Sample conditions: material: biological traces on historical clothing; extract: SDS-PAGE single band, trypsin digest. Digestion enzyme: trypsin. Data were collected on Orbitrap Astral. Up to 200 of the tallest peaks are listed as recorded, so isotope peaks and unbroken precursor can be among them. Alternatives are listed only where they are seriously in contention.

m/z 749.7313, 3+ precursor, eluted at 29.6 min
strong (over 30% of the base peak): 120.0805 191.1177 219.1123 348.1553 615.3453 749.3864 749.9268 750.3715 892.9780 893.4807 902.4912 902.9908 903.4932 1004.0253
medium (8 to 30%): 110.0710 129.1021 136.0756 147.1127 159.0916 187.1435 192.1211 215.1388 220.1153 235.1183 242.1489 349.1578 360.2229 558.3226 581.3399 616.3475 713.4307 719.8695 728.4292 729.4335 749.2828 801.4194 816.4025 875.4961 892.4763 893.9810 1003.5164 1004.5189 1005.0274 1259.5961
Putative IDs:
- AGLSDPSRPSGSFLFLGPTGVGK (confidence 0.90)
Monoisotopic mass: 2246.1695 Da | Precursor error: +1.1 ppm | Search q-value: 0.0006 | Observed mass: 2246.172 Da | Order not shown by the fragments: A1-L3, S4-D5, P6-F13, P18-T19, G20-G22
Peak annotations:
120.0805 → imm. F
129.1021 → y1-H2O
147.1127 → y1
242.1489 → b3
360.2229 → y4
558.3226 → y6
615.3453 → y7
616.3475 → y7+i
728.4292 → y8
729.4335 → y8+i
875.4961 → y9
902.4912 → y18²⁺
902.9908 → y18²⁺+i
903.4932 → y18²⁺+2i
1003.5164 → y20²⁺
1004.0253 → y20²⁺+i
1004.5189 → y20²⁺+2i
1005.0274 → y20²⁺+3i
1259.5961 → b13